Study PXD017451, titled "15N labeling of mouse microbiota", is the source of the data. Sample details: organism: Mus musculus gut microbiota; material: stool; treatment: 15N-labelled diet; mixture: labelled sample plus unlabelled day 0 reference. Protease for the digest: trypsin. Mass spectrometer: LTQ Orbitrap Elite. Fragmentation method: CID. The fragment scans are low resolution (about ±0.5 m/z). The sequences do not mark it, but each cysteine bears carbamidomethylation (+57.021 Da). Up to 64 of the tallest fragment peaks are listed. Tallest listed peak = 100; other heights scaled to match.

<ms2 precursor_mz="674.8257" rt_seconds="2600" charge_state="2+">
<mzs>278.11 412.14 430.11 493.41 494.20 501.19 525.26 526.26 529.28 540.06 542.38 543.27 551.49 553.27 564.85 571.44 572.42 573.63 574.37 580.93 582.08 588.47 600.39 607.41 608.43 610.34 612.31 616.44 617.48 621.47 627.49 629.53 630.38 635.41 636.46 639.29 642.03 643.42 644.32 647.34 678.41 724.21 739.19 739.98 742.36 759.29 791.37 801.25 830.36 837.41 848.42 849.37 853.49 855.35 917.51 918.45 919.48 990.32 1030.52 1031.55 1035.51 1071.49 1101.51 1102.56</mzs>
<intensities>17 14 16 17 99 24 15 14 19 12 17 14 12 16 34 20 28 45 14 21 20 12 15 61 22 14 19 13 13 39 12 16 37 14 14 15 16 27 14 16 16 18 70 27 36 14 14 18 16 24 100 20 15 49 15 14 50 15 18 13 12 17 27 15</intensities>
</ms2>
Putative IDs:
  AGDDAAGLAISEKM, 99%
Formula: C55H93N15O22S
Bonds covered: 9 of 13
Precursor neutral mass: 1347.637 Da
Cleavage: one end was not made by the enzyme
Explained peaks:
278.11: y2
412.14: b5-H2O
430.11: b5
494.20: y4
501.19: b6
553.27: y11++
607.41: y5
608.43: y5 isotope
639.29: y13++
678.41: y6
742.36: b9
791.37: y7
837.41: b10-H2O
848.42: y8
849.37: y8 isotope
855.35: b10
919.48: y9
1071.49: b12